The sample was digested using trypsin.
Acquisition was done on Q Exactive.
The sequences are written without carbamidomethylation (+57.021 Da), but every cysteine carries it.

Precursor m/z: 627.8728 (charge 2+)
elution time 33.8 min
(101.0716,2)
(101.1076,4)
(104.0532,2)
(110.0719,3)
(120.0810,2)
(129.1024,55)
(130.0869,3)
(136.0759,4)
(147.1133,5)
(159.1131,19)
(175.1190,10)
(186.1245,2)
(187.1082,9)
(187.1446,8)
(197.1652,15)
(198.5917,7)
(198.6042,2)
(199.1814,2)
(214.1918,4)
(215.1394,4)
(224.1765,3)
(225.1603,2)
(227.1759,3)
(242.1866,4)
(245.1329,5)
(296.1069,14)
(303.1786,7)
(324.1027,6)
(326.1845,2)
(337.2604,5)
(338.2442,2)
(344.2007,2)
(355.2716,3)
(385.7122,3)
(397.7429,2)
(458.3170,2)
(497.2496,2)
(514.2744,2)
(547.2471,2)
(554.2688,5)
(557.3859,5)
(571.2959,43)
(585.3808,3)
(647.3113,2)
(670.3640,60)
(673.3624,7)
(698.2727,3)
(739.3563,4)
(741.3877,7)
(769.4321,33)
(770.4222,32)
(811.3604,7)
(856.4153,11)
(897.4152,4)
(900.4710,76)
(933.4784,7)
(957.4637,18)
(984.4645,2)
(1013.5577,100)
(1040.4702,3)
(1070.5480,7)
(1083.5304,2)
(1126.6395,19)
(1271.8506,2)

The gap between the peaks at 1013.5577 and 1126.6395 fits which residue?
gap=113.0818; residue=leucine or isoleucine (L/I); residue mass=113.0841

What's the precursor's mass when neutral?
1253.731 Da, i.e. (m/z − 1.00728) × 2.

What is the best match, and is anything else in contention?
KIIMVVGGGGPAR [near certain]

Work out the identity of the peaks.
y1 = 175.1190; y6 = 514.2744; y7 = 571.2959; y8 = 670.3640; y9 = 769.4321; y10 = 900.4710; y11 = 1013.5577; y12 = 1126.6395; b2 = 242.1866; b3 = 355.2716; b5 = 585.3808; y3-NH3 = 326.1845; y6-NH3 = 497.2496; y7-NH3 = 554.2688; b2-H2O = 224.1765; b2-NH3 = 225.1603; b3-H2O = 337.2604; b3-NH3 = 338.2442; a1 = 101.1076; a2 = 214.1918; a5 = 557.3859; internal II-CO = 199.1814; internal II = 227.1759; internal IM = 245.1329; internal IMV = 344.2007; imm(M) = 104.0532

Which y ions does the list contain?
y1, y6, y7, y8, y9, y10, y11 and y12.

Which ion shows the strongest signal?
Peak at m/z 1013.5577, assigned y11: the last 11 residues (IMVVGGGGPAR), charge 1+.

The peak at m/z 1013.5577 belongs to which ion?
m/z 1013.5577: y11, the last 11 residues (IMVVGGGGPAR), charge 1+.

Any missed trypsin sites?
Yes, 1; the enzyme did not cut after K1.